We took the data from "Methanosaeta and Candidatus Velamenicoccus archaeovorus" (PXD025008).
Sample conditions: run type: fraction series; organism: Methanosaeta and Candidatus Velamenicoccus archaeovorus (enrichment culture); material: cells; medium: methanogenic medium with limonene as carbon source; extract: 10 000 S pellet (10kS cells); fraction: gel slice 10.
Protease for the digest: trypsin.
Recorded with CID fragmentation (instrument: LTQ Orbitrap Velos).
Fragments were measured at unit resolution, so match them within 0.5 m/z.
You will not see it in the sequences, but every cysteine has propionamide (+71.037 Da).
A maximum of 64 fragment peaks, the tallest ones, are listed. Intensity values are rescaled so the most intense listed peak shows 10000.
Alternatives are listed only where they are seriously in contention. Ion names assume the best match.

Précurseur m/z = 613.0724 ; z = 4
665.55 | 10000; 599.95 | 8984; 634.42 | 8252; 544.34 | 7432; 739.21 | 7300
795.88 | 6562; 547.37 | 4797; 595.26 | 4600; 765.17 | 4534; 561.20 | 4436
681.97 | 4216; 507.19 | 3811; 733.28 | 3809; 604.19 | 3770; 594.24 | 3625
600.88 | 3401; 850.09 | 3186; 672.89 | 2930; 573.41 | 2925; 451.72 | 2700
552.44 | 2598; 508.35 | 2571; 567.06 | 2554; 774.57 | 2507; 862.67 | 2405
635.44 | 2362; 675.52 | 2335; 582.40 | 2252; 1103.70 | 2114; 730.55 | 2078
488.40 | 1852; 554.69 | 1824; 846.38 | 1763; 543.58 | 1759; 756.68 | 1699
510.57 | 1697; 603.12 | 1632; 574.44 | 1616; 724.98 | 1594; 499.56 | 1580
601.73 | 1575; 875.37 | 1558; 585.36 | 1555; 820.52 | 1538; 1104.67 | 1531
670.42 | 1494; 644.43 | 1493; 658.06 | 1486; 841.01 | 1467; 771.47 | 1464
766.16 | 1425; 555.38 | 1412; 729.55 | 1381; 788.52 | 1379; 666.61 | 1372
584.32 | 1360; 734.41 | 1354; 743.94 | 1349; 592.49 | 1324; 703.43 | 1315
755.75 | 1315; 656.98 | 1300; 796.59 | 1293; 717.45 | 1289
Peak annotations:
- 451.72: b8^2
- 544.34: b10^2
- 547.37: y5
- 634.42: y6
- 635.44: y6 13C
- 644.43: b12^2
- 670.42: b6
- 672.89: b13^2 or y14-18^2
- 681.97: y14^2
- 717.45: y15^2
- 729.55: b14^2
- 733.28: y7
- 734.41: y7 13C
- 765.17: b15^2
- 771.47: b7
- 774.57: y16^2
- 820.52: y8
ID: DSKIPETMNAISGLATSVSGVLMK (99%)
Modifications: none
Monoisotopic mass: 2448.2604 Da
Share of listed intensity explained: 30%
Backbone bonds with an ion: 12 of 23
Observed mass: 2448.260 Da